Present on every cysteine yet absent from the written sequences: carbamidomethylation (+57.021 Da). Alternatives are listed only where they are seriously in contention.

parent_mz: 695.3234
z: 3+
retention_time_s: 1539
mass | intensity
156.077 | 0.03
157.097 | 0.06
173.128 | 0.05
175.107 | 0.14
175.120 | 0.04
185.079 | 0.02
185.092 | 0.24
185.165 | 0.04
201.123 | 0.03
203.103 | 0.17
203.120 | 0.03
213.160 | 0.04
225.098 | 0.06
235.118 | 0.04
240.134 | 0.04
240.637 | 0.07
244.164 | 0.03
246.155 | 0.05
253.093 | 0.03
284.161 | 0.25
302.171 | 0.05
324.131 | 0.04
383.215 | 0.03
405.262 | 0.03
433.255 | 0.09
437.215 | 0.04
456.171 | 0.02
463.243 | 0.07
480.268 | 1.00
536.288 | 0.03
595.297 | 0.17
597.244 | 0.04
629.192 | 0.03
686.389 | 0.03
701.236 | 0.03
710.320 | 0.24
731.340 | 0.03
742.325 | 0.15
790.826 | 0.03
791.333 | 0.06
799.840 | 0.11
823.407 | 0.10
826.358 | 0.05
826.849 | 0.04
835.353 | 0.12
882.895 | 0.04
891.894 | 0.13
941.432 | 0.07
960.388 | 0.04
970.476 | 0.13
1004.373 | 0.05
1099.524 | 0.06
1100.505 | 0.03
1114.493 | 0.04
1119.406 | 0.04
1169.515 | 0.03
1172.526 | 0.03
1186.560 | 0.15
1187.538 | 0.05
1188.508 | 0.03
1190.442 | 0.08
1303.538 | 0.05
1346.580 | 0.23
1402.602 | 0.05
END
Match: TTVLAN[Deamidated]HCSEFIDDPHAR - almost certain, 99%
Precursor mass error: +2.6 ppm | Bond coverage: 16 of 17 | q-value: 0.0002 | Source protein: Uncharacterized protein (ANACAC_01344, B0MCQ2) | Residues: 196-213
Matched peaks: internal-TV-CO = 173.128, a2 = 175.107, y1 = 175.120, b2-H2O = 185.092, internal-VL-CO = 185.165, internal-TV = 201.123, b2 = 203.103, internal-VL = 213.160, internal-N[Deamidated]H-CO = 225.098, internal-PH = 235.118, y4++ = 240.637, y2 = 246.155, internal-N[Deamidated]H = 253.093, b3-H2O = 284.161, b3 = 302.171, internal-AN[Deamidated]H = 324.131, y3 = 383.215, internal-LAN[Deamidated]H = 437.215, y4-NH3 = 463.243, y4 = 480.268, y5 = 595.297, y6 = 710.320, y12++ = 742.325, y13-H2O++ = 790.826, y13-NH3++ = 791.333, y13++ = 799.840, y7 = 823.407, y14-H2O++ = 826.358, y14-NH3++ = 826.849, y14++ = 835.353, y15-H2O++ = 882.895, y15++ = 891.894, y16++ = 941.432, y8 = 970.476, y9 = 1099.524, b10 = 1114.493, y10-NH3 = 1169.515, y10 = 1186.560, y11 = 1346.580

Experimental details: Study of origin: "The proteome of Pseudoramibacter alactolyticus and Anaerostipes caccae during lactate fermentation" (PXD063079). Species listed for the study: Anaerostipes caccae and Pseudoramibacter alactolyticus. Mid-exponential cell pellets lysed by bead beating in deoxycholate/B-PER, TCA precipitation, reduction/alkylation, trypsin digestion, C18 tip cleanup; label-free nanoLC-MS/MS on Q Exactive, C18, positive mode, Top10 DDA. Sample conditions: material: cells; time: mid-exponential phase. Protease: trypsin. Mass spectrometer Q Exactive, fragmentation HCD.